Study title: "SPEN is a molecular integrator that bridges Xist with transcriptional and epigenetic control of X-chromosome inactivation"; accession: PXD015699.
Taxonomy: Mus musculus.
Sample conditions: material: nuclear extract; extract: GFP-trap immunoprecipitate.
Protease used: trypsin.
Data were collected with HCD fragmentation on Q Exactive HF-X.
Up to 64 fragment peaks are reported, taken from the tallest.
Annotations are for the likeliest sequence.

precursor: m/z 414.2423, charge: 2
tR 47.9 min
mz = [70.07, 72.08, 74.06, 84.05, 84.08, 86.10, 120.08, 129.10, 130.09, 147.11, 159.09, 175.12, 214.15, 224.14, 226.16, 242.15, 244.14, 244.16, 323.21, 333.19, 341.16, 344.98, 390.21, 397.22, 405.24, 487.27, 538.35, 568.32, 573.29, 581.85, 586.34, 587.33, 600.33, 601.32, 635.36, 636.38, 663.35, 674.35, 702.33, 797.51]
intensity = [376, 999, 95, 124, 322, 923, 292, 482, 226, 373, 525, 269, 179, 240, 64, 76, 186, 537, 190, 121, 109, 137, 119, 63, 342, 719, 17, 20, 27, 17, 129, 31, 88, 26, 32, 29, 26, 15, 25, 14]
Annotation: y_1 +K 147.11, y_2 +W 333.19, y_3 +G 390.21, y_4 +P 487.27, y_4^2 244.14, y_5 +V 586.34, b_2 +QL 242.15, y_1-H2O 129.10, y_1-NH3 130.09, b_2-H2O 224.14, b_3-H2O 323.21, a_2 214.15, precursor-H2O^2 405.24, int(PGW) 341.16, P immonium 70.07, V immonium 72.08, Q-NH3 immonium 84.05, K-NH3 immonium 84.08, L/I immonium 86.10, W immonium 159.09
Match: QLVPGWK 99%
Modifications: none
Molecular formula: C40H62N10O9
Mass error: -0.1 ppm
Share of listed intensity explained: 79%
Cleavages seen: 5 of 6
Protein: ARL14 effector protein (Arl14ep, Q8BIX3)
Protein positions: 107-113
Protein's organism: Mus musculus
Precursor neutral mass: 826.470 Da